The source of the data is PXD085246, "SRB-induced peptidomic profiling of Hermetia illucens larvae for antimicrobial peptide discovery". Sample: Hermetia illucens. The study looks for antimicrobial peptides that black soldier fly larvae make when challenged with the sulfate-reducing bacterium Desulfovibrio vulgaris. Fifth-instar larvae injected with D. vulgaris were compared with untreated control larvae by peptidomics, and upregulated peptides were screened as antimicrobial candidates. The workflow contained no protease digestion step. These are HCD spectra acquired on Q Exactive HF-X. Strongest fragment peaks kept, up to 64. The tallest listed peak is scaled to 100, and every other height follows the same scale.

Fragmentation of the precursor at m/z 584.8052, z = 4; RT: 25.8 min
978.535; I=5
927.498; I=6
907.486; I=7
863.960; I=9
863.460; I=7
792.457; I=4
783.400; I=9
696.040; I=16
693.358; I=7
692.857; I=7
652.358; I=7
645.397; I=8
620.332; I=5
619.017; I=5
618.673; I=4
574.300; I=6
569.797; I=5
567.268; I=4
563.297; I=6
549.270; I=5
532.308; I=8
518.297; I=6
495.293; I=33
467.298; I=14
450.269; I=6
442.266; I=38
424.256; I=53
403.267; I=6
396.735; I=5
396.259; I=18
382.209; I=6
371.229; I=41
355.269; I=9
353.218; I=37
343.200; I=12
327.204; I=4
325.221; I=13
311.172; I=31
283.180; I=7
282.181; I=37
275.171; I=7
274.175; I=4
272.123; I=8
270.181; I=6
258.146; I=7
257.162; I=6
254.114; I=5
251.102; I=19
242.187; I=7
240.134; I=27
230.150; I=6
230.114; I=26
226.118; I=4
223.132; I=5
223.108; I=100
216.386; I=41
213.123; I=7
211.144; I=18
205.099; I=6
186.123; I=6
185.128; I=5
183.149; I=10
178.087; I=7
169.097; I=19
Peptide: SYMTKNVKYADKDFLEKQK
How sure: high
Modifications: none; Molecular formula: C105H166N26O32S; Monoisotopic mass: 2335.1882 Da; Matched intensity: 38%; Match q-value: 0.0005; Protein: Uncharacterized protein (HERILL_LOCUS7955, A0A7R8UQI8); Location: 19-37; Taxon: Hermetia illucens; Precursor neutral mass: 2335.192 Da; Order taken from the database: S1-Y2, N6-K8, Y9-D11, Q18-K19
Peak labels:
223.11  a2
251.10  b2
257.16  y2-H2O
258.15  y2-NH3
275.17  y2
353.22  internal LEK-H2O
371.23  internal LEK
396.74  y6^2
403.27  y3
518.30  y8^2
532.31  y4
549.27  b9-H2O^2
618.67  y15^3
645.40  y5
652.36  y16^3
692.86  y11^2
693.36  y11^2 13C
696.04  y17^3
792.46  y6
863.46  y14^2
863.96  y14^2 13C
907.49  y7
927.50  y15^2